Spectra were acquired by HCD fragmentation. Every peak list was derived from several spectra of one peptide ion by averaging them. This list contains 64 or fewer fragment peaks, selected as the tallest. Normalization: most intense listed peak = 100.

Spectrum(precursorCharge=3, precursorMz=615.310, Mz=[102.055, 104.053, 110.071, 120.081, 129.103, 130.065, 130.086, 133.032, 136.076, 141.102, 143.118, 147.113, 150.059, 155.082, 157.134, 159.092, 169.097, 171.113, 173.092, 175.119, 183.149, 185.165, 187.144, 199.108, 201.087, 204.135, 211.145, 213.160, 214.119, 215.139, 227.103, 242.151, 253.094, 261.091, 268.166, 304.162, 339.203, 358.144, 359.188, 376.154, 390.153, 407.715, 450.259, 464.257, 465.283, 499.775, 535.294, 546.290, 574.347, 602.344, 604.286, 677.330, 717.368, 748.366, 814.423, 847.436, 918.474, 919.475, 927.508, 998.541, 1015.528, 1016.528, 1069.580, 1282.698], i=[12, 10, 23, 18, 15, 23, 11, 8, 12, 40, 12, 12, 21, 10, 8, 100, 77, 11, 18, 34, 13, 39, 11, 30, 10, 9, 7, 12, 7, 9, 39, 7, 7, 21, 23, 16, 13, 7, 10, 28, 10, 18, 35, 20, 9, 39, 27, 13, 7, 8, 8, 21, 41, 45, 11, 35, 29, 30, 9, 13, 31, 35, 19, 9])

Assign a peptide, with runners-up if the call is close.
ITIHHDPIAAVNWPEM
Assignment confidence: almost certain, 99%

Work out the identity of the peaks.
150.06 y1; 376.15 y3; 215.14 b2; 465.28 b4; 602.34 b5; 717.37 b6; 359.19 b6++; 814.42 b7; 407.72 b7++; 927.51 b8; 464.26 b8++; 998.54 b9; 499.78 b9++; 1069.58 b10; 535.29 b10++; 1282.70 b12; 261.09 y2-H2O; 358.14 y3-H2O; 187.14 a2; 574.35 a5; 242.15 internal AAV; 390.15 internal HHD; 102.06 imm. E; 104.05 imm. M; 110.07 imm. H; 159.09 imm. W

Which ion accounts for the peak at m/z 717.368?
That peak, m/z 717.368, is b6: the first 6 residues (ITIHHD), charge 1+.